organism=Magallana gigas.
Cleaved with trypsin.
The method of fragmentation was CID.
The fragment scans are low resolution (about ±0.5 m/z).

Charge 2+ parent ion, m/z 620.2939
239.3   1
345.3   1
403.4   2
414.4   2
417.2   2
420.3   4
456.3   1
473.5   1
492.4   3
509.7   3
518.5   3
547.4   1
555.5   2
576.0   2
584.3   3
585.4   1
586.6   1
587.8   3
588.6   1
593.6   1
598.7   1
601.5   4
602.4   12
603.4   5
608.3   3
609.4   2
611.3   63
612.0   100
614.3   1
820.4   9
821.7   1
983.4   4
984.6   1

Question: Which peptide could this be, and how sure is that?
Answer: QKYPDMGSGTR
Certainty: 0.98
Alternatives: none found

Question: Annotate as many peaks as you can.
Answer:
* 492.4 = y9(2+)
* 608.3 = y6
* 609.4 = y6 isotope
* 611.3 = precursor-18(2+)
* 820.4 = y8 or b7
* 983.4 = y9
* 984.6 = y9 isotope

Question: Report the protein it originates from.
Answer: Aminopeptidase N (A0A8W8MFB7), residues 1858 to 1868 (other genes whose proteins hold it: 1).

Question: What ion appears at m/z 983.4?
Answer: Peak m/z 983.4 -> y9: the last 9 residues (YPDMGSGTR), charge 1+.

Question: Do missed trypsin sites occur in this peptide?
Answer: Missed after K2; count 1.